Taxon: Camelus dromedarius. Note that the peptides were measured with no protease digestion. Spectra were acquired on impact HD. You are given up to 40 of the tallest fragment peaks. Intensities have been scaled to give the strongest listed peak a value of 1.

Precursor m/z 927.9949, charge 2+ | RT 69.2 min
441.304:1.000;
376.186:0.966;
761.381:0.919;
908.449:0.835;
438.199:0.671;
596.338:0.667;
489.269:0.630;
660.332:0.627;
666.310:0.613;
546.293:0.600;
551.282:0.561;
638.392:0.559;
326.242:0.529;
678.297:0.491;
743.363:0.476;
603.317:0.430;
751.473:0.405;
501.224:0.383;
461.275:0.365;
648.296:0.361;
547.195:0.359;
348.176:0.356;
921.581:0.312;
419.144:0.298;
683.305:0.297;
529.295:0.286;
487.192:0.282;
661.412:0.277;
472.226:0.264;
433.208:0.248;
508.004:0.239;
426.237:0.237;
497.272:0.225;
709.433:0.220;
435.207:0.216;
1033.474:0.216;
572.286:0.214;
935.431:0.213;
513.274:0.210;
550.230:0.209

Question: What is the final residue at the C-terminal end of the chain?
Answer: That is leucine or isoleucine (L/I).

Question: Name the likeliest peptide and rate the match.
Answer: LVIPNTLAVNAAQDSTDL - very strong

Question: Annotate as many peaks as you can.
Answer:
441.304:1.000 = unassigned;
376.186:0.966 = unassigned;
761.381:0.919 = unassigned;
908.449:0.835 = unassigned;
438.199:0.671 = unassigned;
596.338:0.667 = unassigned;
489.269:0.630 = unassigned;
660.332:0.627 = unassigned;
666.310:0.613 = unassigned;
546.293:0.600 = unassigned;
551.282:0.561 = unassigned;
638.392:0.559 = b6;
326.242:0.529 = b3;
678.297:0.491 = y6;
743.363:0.476 = unassigned;
603.317:0.430 = unassigned;
751.473:0.405 = b7;
501.224:0.383 = unassigned;
461.275:0.365 = unassigned;
648.296:0.361 = unassigned;
547.195:0.359 = unassigned;
348.176:0.356 = y3;
921.581:0.312 = b9;
419.144:0.298 = unassigned;
683.305:0.297 = unassigned;
529.295:0.286 = unassigned;
487.192:0.282 = unassigned;
661.412:0.277 = unassigned;
472.226:0.264 = unassigned;
433.208:0.248 = unassigned;
508.004:0.239 = unassigned;
426.237:0.237 = unassigned;
497.272:0.225 = unassigned;
709.433:0.220 = unassigned;
435.207:0.216 = y4;
1033.474:0.216 = y10;
572.286:0.214 = unassigned;
935.431:0.213 = unassigned;
513.274:0.210 = unassigned;
550.230:0.209 = y5

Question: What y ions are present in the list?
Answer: y3, y4, y5, y6 and y10.